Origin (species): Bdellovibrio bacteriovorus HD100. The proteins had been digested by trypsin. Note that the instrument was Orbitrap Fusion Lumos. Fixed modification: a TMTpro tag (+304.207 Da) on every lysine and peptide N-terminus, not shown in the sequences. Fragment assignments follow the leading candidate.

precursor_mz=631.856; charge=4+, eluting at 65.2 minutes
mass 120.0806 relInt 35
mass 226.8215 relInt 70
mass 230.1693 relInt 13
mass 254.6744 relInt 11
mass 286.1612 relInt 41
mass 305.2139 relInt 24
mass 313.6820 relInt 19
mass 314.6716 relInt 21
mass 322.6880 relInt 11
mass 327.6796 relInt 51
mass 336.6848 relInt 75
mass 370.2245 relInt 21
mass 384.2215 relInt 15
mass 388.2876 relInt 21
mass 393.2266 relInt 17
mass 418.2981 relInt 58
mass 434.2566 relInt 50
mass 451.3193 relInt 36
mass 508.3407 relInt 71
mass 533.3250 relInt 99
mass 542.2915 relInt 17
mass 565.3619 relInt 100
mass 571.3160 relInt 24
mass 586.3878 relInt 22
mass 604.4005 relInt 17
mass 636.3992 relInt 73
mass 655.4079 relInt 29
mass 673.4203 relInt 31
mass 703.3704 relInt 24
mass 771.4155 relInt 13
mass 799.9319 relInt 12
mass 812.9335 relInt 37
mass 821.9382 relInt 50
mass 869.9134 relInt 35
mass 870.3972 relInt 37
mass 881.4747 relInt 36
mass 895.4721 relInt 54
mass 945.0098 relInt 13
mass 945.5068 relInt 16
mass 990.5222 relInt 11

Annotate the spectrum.
120.0806 imm(F)
254.6744 y2^2+
286.1612 b2^2+
305.2139 cleaved tag
327.6796 b3-H2O^2+
336.6848 b3^2+
384.2215 b4-H2O^2+
393.2266 b4^2+
434.2566 b1
451.3193 y1
508.3407 y2
565.3619 y3
571.3160 b2
636.3992 y4
771.4155 b11^2+
812.9335 b12-H2O^2+
821.9382 b12^2+
895.4721 b13^2+
945.0098 b14^2+
945.5068 b14^2+ iso1

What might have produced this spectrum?
* EHTILSDDRGITFVAGGK - confident, 99%

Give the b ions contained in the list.
b1, b2, b3, b4, b11, b12, b13 and b14.

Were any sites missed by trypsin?
The chain stayed uncut after R9, which makes 1.